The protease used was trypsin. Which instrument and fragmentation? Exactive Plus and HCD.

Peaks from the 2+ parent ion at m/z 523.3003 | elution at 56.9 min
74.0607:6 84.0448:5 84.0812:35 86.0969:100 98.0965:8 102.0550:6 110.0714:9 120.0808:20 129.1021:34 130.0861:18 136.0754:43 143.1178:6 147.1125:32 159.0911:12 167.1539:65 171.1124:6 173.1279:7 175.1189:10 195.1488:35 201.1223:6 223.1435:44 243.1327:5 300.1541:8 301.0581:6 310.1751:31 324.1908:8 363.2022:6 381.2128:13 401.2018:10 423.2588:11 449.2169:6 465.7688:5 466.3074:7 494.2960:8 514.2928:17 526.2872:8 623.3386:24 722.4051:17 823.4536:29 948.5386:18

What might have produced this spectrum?
  EIGTLEAGKK (secure)

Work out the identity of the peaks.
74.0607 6 immonium T
84.0448 5 immonium E-H2O
84.0812 35 immonium K-NH3
86.0969 100 immonium L/I
98.0965 8 none
102.0550 6 a1
110.0714 9 none
120.0808 20 none
129.1021 34 y1-H2O
130.0861 18 y1-NH3
136.0754 43 none
143.1178 6 none
147.1125 32 y1
159.0911 12 none
167.1539 65 none
171.1124 6 none
173.1279 7 none
175.1189 10 none
195.1488 35 none
201.1223 6 none
223.1435 44 none
243.1327 5 b2
300.1541 8 b3
301.0581 6 none
310.1751 31 none
324.1908 8 none
363.2022 6 none
381.2128 13 none
401.2018 10 b4
423.2588 11 none
449.2169 6 none
465.7688 5 none
466.3074 7 none
494.2960 8 none
514.2928 17 none
526.2872 8 none
623.3386 24 none
722.4051 17 none
823.4536 29 none
948.5386 18 none

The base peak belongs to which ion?
m/z 86.0969 corresponds to immonium L/I, i.e. the immonium ion of leucine or isoleucine.

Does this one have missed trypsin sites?
1, after K9.